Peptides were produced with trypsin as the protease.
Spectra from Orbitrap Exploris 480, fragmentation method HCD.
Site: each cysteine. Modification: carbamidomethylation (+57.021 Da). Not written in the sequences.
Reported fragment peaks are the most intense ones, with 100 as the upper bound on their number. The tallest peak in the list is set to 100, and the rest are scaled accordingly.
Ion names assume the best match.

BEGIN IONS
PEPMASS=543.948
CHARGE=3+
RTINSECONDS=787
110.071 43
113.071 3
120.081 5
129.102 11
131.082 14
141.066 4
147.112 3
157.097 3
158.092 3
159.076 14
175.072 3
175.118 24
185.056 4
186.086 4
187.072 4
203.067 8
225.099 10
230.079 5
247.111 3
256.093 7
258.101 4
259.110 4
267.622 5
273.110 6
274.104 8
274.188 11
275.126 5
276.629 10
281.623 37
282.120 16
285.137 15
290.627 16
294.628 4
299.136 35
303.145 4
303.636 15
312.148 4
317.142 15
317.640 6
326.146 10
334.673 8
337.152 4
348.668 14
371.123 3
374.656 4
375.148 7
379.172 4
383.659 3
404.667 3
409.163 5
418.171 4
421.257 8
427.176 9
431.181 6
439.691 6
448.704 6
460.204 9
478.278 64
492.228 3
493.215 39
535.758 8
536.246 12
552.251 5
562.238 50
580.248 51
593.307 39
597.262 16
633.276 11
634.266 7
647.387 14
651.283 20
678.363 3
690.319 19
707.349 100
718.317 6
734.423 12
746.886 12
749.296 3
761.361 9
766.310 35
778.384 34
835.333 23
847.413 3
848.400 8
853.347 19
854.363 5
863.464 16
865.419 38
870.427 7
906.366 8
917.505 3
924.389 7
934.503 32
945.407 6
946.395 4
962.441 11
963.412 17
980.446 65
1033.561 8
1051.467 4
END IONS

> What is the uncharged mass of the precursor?
Result 1628.822 Da; calc: (m/z − 1.00728) × 3.

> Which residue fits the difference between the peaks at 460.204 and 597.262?
The gap equals 137.058 and corresponds to histidine (H), which has a residue mass of 137.059.

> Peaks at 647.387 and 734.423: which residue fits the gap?
gap=87.036; residue=serine (S); residue mass=87.032

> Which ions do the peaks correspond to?
175.118 y_1 +R; 647.387 y_5; 734.423 y_6 +S; 863.464 y_7 +E; 934.503 y_8 +A; 1033.561 y_9 +V; 678.363 y_12²⁺ +GQH; 746.886 y_13²⁺ +H; 275.126 b_2 +HH; 460.204 b_4 +GQ; 597.262 b_5 +H; 299.136 b_5²⁺; 348.668 b_6²⁺ +V; 448.704 b_8²⁺ +AE; 492.228 b_9²⁺ +S; 158.092 y_1-NH3; 580.248 b_5-NH3; 290.627 b_5-NH3²⁺; 110.071 imm. H

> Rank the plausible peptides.
HHGQHVAESPYVLR
Confidence: confident, 99%
Likely also present: HSGPNSADSANDGFVR (3+), giving 225.099 b_2; 274.188 y_2; 282.120 b_3; 379.172 b_4; 421.257 y_3; 478.278 y_4; 493.215 b_5; 593.307 y_5; 651.283 b_7; 707.349 y_6; 766.310 b_8; 778.384 y_7; 853.347 b_9; 865.419 y_8; 980.446 y_9